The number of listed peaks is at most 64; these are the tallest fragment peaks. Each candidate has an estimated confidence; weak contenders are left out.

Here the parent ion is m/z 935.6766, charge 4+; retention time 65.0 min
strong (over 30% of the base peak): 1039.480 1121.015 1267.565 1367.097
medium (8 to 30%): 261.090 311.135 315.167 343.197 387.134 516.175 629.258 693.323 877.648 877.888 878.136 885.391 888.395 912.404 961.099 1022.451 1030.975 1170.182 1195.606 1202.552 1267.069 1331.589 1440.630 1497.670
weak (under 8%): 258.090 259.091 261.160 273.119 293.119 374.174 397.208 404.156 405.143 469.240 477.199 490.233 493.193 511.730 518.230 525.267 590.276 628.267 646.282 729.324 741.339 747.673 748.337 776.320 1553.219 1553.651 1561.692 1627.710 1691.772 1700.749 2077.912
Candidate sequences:
1. TIQGSMELFAEEYYPSSDRNLQASHGSSEQYSK - 90%
Mods: none; Chemical formula: C160H239N43O59S; Calculated mass: 3738.6744 Da; Precursor error: +0.8 ppm; Matched intensity: 63%; Backbone bonds with an ion: 14 of 32; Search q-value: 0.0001; Organism: Mus musculus; Precursor neutral mass: 3738.677 Da
Peak annotations: y19^2 1039.480; y24^2 1367.097; y22^2 M+1 1267.565; y20^2 1121.015; y25^2 1440.630; y21^2 1202.552; y23^2 1331.589; y22^2 1267.069; y8 885.391; y19^3 693.323; internal ME 261.090; y19-NH3^2 1030.975; y9 1022.451; b3 343.197; internal GSME 405.143; y20^3 747.673; internal MEL 374.174; internal QGS 273.119; y4 525.267; y9^2 511.730; y27^2 1561.692; y3 397.208; internal EE 259.091; y12-NH3^2 646.282; y6 741.339; b7-H2O 729.324; internal FAEE 477.199; internal LF 261.160; b5-H2O 469.240; internal QGSM 404.156; internal AEEY 493.193; y19 2077.912

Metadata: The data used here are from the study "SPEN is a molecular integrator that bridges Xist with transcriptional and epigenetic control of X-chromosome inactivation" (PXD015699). The sample originates from Mus musculus. Recorded for this sample: material: nuclear extract; extract: GFP-trap immunoprecipitate. The digestion used trypsin. The peptide ions were fragmented by HCD; the mass spectrometer was Q Exactive HF-X.